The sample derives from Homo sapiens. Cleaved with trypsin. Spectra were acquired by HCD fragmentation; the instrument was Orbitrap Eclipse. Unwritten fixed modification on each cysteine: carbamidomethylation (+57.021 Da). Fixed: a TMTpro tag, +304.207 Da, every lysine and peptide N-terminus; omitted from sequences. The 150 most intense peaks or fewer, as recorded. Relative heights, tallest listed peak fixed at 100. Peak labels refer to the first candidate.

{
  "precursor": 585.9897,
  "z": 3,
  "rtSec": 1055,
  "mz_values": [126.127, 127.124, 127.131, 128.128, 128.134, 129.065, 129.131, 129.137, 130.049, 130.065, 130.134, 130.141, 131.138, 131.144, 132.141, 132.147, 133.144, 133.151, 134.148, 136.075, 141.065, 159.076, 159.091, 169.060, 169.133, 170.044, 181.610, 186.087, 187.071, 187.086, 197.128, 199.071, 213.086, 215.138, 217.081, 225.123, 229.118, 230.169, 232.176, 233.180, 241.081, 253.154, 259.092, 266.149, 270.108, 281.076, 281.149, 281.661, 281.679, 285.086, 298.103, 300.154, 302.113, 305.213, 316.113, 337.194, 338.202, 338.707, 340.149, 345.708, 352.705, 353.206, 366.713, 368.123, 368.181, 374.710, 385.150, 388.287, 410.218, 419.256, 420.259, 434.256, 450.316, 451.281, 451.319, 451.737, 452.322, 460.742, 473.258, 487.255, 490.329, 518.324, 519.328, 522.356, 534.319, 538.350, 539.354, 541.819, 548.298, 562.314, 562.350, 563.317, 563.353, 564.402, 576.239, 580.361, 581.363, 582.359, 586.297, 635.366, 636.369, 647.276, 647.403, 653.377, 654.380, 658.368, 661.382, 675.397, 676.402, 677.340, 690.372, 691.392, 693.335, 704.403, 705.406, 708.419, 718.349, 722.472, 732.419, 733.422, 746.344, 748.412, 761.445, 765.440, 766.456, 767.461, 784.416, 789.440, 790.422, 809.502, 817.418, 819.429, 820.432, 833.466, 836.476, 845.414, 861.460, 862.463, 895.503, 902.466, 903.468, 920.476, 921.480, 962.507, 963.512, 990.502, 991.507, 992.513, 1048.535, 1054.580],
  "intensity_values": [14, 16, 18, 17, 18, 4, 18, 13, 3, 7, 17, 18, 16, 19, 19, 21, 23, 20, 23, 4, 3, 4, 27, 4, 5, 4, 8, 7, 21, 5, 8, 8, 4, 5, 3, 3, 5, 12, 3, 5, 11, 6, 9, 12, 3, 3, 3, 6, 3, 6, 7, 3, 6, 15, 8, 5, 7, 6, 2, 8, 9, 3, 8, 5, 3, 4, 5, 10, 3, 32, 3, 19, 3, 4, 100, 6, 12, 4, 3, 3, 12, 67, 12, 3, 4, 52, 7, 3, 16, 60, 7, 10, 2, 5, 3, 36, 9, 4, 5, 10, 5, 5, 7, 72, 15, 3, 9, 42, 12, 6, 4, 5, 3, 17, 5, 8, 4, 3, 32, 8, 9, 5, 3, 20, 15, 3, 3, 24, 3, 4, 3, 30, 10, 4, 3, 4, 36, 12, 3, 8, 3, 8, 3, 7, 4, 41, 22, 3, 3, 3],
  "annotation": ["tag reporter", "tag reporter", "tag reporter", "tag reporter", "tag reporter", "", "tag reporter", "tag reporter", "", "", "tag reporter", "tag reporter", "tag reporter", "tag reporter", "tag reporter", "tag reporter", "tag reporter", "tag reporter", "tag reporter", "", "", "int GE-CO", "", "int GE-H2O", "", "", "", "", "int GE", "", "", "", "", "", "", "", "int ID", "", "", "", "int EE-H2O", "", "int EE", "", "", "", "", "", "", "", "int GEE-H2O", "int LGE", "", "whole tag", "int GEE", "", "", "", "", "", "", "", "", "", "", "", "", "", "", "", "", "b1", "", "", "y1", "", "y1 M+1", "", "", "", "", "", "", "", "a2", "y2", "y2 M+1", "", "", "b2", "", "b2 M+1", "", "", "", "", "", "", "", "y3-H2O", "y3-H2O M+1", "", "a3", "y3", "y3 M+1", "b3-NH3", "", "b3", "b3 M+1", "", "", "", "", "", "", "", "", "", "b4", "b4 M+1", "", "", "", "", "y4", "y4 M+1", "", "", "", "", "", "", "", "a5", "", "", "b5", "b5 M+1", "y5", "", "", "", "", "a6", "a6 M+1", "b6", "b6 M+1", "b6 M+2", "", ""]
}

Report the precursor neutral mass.
Neutral mass: 1754.947 Da; formula: (m/z − 1.00728) × 3.

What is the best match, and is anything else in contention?
EQLGEEIDSK
P(correct): 99%

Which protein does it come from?
Nucleolar RNA helicase 2 (DDX21, Q9NR30), residues 659 to 668.

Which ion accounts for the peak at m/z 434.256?
m/z 434.256 represents b1, namely the first residue (E), charge 1+.